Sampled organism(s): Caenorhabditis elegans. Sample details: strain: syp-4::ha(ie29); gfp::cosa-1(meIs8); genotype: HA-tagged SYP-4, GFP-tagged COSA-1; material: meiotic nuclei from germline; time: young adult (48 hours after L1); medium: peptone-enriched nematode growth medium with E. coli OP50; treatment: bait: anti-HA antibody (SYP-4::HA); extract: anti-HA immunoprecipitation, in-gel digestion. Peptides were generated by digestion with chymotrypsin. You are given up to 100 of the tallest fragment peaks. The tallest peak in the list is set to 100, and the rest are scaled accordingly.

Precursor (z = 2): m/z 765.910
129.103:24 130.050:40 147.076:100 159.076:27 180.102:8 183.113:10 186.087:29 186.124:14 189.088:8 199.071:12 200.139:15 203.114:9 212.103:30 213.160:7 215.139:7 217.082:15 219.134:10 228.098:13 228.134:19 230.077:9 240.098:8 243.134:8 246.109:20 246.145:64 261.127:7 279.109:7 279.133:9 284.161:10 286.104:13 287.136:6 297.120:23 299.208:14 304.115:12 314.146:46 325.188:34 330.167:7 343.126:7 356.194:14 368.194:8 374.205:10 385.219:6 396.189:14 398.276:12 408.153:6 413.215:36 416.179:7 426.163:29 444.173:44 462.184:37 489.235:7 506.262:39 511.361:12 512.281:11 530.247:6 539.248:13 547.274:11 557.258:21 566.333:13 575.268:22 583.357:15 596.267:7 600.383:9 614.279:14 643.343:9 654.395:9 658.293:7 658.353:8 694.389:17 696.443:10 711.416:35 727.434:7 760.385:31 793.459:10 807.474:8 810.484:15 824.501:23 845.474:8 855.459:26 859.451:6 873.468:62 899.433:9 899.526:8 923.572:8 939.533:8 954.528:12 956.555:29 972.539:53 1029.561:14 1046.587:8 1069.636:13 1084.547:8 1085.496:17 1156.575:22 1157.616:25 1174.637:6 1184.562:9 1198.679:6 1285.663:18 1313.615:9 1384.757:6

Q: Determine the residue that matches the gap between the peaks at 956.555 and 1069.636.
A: gap=113.081; residue=leucine or isoleucine (L/I); residue mass=113.084

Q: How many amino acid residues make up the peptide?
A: Residues: 15.

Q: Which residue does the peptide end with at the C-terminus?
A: That is glutamine (Q).

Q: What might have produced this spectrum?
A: TGSSEIGKIVGQQVQ (99%)

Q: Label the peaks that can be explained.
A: 130.050 [y1-NH3] | 147.076 [y1] | 159.076 [b2] | 186.087 [int. GQ] | 186.124 [int. GK] | 189.088 [int. SE-CO] | 199.071 [int. SE-H2O] | 213.160 [int. IV] | 215.139 [int. EI-CO] | 217.082 [int. SE] | 228.098 [b3-H2O] | 228.134 [y2-H2O] | 243.134 [int. EI] | 246.109 [b3] | 246.145 [y2] | 286.104 [int. SSE-H2O] | 299.208 [int. IGK] | 304.115 [int. SSE] | 314.146 [int. GQQ] | 330.167 [int. SEI] | 356.194 [y3-H2O] | 374.205 [y3] | 398.276 [int. GKIV] | 413.215 [int. VGQQ] | 444.173 [b5-H2O] | 462.184 [b5] | 547.274 [a6] | 557.258 [b6-H2O] | 575.268 [b6] | 614.279 [b7-H2O] | 643.343 [b13++] | 658.353 [y6] | 760.385 [b8] | 845.474 [a9] | 855.459 [b9-H2O] | 873.468 [b9] | 899.526 [y8] | 939.533 [y9-NH3] | 954.528 [b10-H2O] | 956.555 [y9] | 972.539 [b10] | 1029.561 [b11] | 1069.636 [y10] | 1157.616 [b12] | 1198.679 [y11] | 1384.757 [b14]

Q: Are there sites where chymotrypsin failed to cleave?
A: No site was missed.

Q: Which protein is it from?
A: Putative aldehyde dehydrogenase family 7 member A1 homolog (alh-9, P46562), residues 263 to 277.

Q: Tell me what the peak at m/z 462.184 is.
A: Peak at m/z 462.184, assigned b5: the first 5 residues (TGSSE), charge 1+.

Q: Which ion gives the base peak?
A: At m/z 147.076 the ion is y1, which denotes the last residue (Q), charge 1+.